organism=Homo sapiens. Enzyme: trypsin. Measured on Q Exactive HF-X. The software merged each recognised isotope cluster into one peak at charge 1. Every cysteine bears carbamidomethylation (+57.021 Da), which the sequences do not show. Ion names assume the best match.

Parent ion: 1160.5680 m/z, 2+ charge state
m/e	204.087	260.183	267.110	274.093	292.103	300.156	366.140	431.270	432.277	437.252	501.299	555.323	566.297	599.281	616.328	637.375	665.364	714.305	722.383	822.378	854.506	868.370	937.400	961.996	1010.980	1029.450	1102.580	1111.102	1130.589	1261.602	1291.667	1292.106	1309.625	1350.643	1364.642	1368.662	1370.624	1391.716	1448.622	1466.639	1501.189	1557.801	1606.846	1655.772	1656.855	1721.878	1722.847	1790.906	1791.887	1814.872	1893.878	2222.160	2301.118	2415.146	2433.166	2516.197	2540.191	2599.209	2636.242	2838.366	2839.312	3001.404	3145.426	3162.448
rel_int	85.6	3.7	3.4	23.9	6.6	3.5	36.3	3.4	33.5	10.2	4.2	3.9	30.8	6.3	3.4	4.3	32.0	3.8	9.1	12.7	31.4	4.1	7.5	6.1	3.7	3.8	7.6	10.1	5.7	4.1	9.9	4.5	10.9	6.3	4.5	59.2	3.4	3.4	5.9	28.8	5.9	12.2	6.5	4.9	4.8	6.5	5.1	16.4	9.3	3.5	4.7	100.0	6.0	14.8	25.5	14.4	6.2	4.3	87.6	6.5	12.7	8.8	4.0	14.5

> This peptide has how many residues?
The peptide has 21 residues.

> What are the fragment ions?
432.277 (y4), 599.281 (y5), 714.305 (y6), 1029.450 (y9), 1466.639 (y13), 1655.772 (y15), 1010.980 (y18²⁺), 437.252 (b4), 566.297 (b5), 665.364 (b6), 722.383 (b7), 854.506 (b8), 1606.846 (b15), 1721.878 (b16), 501.299 (y5-H3PO4), 616.328 (y6-H3PO4), 1368.662 (y13-H3PO4), 1448.622 (y13-H2O), 1557.801 (y15-H3PO4), 961.996 (y18-H3PO4²⁺), 1790.906 (b17-H3PO4)

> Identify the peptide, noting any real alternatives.
SLVHEVGK(+4)PPQDVTDDS(ph)PPSK(+4), probability 98%

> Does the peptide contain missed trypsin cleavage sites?
No missed sites.

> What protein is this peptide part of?
Msx2-interacting protein (SPEN, Q96T58), residues 1206 to 1226.

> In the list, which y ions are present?
y4, y5, y6, y9, y13, y15 and y18.

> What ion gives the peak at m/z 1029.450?
The annotation at m/z 1029.450 is y9, which stands for the last 9 residues (VTDDSPPSK), charge 1+.